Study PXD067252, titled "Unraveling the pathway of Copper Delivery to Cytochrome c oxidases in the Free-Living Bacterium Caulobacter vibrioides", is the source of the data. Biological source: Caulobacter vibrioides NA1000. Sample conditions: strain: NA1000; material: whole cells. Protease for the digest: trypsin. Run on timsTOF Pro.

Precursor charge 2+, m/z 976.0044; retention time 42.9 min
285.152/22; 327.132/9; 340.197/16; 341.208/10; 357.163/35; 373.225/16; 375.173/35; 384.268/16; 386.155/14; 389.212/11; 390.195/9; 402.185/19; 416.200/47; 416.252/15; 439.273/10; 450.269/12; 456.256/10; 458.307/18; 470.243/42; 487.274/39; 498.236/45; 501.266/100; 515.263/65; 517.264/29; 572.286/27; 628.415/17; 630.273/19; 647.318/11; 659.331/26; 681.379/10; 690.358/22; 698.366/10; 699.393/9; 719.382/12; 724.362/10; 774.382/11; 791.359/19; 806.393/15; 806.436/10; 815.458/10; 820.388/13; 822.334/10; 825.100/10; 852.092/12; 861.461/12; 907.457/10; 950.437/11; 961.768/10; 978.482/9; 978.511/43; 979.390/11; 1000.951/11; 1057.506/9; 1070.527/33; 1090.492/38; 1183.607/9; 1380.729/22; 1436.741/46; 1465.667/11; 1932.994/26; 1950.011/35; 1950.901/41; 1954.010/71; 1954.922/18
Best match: GINMVGPVIYTFGTPEQK
Estimated confidence: 0.99
Mods: none
Formula: C89H139N21O26S
Calculated monoisotopic mass: 1949.9921 Da
Mass error: +1.1 ppm
Intensity explained: 33%
Protein's organism: Caulobacter vibrioides
Termini: one end was not made by the enzyme
Order not shown by the fragments: G1-N3, P7-V8, G13-T14, P15-K18
Peak identities:
* 501.266 = y4
* 515.263 = b5
* 416.200 = b4
* 1436.741 = y13
* 498.236 = b5-NH3
* 1070.527 = y9
* 572.286 = b6
* 659.331 = y6
* 690.358 = y12++
* 285.152 = b3
* 806.393 = y7
* 907.457 = y8
* 1183.607 = y10